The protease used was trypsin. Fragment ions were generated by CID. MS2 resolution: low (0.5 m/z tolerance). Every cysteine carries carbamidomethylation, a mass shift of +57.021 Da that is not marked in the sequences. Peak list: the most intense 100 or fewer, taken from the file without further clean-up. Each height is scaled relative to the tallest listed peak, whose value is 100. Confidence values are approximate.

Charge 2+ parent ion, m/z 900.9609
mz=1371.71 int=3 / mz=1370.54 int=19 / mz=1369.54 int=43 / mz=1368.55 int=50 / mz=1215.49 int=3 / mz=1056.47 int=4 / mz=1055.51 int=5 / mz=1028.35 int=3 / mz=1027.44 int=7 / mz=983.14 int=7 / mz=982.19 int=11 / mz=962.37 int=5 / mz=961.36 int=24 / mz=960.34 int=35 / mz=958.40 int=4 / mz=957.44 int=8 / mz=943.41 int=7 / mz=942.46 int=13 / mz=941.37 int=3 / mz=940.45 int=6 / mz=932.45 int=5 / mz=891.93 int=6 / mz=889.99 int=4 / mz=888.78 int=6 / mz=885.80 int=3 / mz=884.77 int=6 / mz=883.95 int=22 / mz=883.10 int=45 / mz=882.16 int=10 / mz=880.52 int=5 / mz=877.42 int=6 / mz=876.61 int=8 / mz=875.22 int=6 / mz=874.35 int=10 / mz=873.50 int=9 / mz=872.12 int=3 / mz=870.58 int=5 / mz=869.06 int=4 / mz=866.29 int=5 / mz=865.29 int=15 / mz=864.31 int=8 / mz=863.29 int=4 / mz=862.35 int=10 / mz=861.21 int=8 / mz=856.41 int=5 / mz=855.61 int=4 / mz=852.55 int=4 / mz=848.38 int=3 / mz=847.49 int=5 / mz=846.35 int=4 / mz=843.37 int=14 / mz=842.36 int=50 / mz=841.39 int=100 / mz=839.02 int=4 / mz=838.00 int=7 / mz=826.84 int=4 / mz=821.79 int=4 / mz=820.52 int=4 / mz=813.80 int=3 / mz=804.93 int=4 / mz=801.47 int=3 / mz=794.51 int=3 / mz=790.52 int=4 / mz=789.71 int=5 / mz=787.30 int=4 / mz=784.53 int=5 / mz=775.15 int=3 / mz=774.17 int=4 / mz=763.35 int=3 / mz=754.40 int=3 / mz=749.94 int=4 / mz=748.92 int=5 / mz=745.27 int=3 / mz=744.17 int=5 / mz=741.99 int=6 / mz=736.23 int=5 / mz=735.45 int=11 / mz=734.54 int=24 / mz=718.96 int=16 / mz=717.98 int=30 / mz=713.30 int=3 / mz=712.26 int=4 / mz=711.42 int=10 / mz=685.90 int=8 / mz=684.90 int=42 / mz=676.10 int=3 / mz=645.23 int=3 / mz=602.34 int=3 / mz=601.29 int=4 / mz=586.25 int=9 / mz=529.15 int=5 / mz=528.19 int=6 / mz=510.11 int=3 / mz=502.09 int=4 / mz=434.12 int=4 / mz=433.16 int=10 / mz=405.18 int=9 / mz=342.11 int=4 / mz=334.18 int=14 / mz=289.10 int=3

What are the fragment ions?
y6 586.25, y9 841.39, y10 940.45, y11 1027.44, y14 1368.55, y14++ 684.90, y15++ 734.54, b3 334.18, b4 433.16, b6 645.23, b8 861.21, b9 960.34, b12 1215.49, b9-H2O 942.46, a4 405.18, b4 isotope 434.12, y9 isotope 842.36, y10 isotope 941.37, b9-H2O isotope 943.41, b9 isotope 961.36, y11 isotope 1028.35

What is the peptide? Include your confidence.
1) YAVVPDESVPGTGPASVR, 99%

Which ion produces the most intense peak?
Ion y9 is the peak at m/z 841.39: the last 9 residues (PGTGPASVR), charge 1+.